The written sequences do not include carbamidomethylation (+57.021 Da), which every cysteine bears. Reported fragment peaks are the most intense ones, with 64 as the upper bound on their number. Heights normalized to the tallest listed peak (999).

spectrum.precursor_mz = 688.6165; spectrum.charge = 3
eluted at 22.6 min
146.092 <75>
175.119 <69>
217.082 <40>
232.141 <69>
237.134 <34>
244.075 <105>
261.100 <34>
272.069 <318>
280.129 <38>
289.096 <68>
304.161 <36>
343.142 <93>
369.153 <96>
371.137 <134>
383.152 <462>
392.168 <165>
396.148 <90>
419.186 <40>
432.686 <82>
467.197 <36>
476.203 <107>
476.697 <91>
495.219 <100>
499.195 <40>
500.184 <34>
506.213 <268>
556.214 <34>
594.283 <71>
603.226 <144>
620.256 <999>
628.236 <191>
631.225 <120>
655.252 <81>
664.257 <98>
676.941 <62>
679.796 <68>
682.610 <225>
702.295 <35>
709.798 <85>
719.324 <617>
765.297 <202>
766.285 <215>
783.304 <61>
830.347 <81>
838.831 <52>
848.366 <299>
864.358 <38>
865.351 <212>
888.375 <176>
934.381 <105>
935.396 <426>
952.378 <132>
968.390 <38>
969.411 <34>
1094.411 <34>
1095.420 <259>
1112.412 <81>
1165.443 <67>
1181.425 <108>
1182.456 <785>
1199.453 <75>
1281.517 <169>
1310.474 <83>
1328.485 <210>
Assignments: y1 +R = 175.12 | y2 +G = 232.14 | y3 +C = 392.17 | y4 +N = 506.21 | y5 +N = 620.26 | y6 +V = 719.32 | y7 +E = 848.37 | y8 +S = 935.40 | y9 +C = 1095.42 | y10 +S = 1182.46 | y11 +V = 1281.52 | y12++ +H = 709.80 | y14++ +EE = 838.83 | y15++ +V = 888.38 | y16++ +C = 968.39 | b2 +QC = 289.10 | b6 = 783.30 | b8 +VS = 969.41 | y5-NH3 = 603.23 | y6-NH3 = 702.30 | y7-H2O = 830.35 | y10-NH3 = 1165.44 | b2-NH3 = 272.07 | b3-NH3 = 371.14 | b4-H2O = 499.20 | b4-NH3 = 500.18 | b5-H2O = 628.24 | b6-H2O = 765.30 | b6-NH3 = 766.29 | b6-H2O++ = 383.15 | b7-H2O = 864.36 | b7-NH3 = 865.35 | b7-H2O++ = 432.69 | b8-NH3 = 952.38 | b8-H2O++ = 476.20 | b8-NH3++ = 476.70 | b9-NH3 = 1112.41 | b9-H2O++ = 556.21 | b10-NH3 = 1199.45 | b11-NH3 = 1328.49 | b11-H2O++ = 664.26 | a2 = 261.10 | precursor-H2O+++ = 682.61 | internal-SE = 217.08 | internal-HV = 237.13 | internal-EEH = 396.15 | internal-VEEH = 495.22
Candidate: QCVEEHVSCSEVNNCGR
ID confidence: 0.99
Elemental formula: C78H126N28O32S3
Monoisotopic mass: 2062.8255 Da
Precursor mass error: +1.0 ppm
Matched intensity: 87%
Observed mass: 2062.828 Da
Order not shown by the fragments: none

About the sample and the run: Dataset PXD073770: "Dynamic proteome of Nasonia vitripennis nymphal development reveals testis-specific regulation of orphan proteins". Organism(s): Nasonia vitripennis. Proteolysis: trypsin. The measurements were made on Q Exactive HF.